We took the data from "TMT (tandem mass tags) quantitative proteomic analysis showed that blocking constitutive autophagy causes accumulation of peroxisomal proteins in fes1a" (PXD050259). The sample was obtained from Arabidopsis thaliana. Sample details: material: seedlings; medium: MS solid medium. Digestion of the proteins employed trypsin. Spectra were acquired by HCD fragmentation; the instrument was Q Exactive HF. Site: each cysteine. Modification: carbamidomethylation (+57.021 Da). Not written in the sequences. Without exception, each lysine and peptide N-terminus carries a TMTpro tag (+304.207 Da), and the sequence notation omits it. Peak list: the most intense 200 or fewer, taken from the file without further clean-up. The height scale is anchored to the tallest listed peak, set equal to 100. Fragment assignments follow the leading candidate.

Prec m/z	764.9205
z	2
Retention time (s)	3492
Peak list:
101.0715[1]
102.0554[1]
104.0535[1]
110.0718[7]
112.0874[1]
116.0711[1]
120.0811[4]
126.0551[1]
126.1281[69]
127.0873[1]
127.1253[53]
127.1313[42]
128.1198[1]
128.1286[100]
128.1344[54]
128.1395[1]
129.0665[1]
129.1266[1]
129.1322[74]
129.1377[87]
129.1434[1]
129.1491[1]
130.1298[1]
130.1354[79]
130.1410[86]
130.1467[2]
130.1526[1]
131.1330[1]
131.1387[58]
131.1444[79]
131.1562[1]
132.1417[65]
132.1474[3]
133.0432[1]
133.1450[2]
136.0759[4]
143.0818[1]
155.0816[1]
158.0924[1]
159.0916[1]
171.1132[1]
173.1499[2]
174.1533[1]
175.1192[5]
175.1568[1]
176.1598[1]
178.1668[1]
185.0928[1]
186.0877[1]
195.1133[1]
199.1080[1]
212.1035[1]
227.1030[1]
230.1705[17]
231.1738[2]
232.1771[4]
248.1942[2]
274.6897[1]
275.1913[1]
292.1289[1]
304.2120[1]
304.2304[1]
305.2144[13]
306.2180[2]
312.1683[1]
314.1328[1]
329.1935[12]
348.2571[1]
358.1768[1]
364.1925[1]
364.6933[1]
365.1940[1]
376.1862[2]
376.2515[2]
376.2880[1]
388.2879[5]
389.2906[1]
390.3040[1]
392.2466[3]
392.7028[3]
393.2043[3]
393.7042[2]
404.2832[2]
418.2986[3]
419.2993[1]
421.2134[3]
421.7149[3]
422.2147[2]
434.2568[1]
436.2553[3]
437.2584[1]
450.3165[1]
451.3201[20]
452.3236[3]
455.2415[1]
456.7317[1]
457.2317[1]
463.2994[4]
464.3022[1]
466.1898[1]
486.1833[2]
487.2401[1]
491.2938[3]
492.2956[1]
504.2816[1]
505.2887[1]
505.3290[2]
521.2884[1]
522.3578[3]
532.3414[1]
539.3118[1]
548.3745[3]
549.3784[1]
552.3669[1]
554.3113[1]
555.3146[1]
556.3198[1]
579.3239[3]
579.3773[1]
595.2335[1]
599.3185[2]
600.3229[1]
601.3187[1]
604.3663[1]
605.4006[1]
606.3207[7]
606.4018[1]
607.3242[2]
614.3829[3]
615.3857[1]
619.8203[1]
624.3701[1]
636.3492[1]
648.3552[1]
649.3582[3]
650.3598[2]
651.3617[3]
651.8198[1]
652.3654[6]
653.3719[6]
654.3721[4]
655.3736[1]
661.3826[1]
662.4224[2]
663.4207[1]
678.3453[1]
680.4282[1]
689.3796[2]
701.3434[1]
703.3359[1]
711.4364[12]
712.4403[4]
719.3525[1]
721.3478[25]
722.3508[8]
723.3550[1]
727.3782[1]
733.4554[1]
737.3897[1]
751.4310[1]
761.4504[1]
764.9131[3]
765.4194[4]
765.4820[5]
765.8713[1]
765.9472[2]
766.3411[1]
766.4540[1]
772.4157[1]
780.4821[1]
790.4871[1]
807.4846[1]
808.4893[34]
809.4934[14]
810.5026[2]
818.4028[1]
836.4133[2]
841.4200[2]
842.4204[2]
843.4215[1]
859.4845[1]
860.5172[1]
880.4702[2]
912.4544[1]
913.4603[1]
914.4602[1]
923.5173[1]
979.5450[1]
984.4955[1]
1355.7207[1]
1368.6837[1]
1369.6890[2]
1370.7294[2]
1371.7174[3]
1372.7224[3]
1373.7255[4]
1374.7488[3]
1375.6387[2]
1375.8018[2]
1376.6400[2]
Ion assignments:
451.3201 y(1) +K
614.3829 y(2) +Y
711.4364 y(3) +P
808.4893 y(4) +P
923.5173 y(5) +D
491.2938 b(1) +W
606.3207 b(2) +D
721.3478 b(3) +D
818.4028 b(4) +P
703.3359 b(3)-18
463.2994 a(1)
764.9131 p^2
358.1768 internal-PPY
136.0759 imm Y
159.0916 imm W
305.2144 cleaved tag
126.1281 tag reporter
127.1253 tag reporter
127.1313 tag reporter
128.1286 tag reporter
128.1344 tag reporter
128.1395 tag reporter
129.1266 tag reporter
129.1322 tag reporter
129.1377 tag reporter
129.1434 tag reporter
130.1298 tag reporter
130.1354 tag reporter
130.1410 tag reporter
130.1467 tag reporter
131.1330 tag reporter
131.1387 tag reporter
131.1444 tag reporter
132.1417 tag reporter
132.1474 tag reporter
133.1450 tag reporter
306.2180 cleaved tag+i
452.3236 y(1)+i
464.3022 a(1)+i
492.2956 b(1)+i
607.3242 b(2)+i
615.3857 y(2)+i
712.4403 y(3)+i
722.3508 b(3)+i
723.3550 b(3)+2i
765.4194 p^2+i
809.4934 y(4)+i
810.5026 y(4)+2i
Top candidate: WDDPPYK
Probability correct: 99%
Other possibilities: none in contention
PTMs: only the fixed ones
Chemical formula: C60[13C]14H107N11[15N]4O19
Error: +3.0 ppm
Matched intensity: 80%
Backbone bonds with an ion: 6 of 6
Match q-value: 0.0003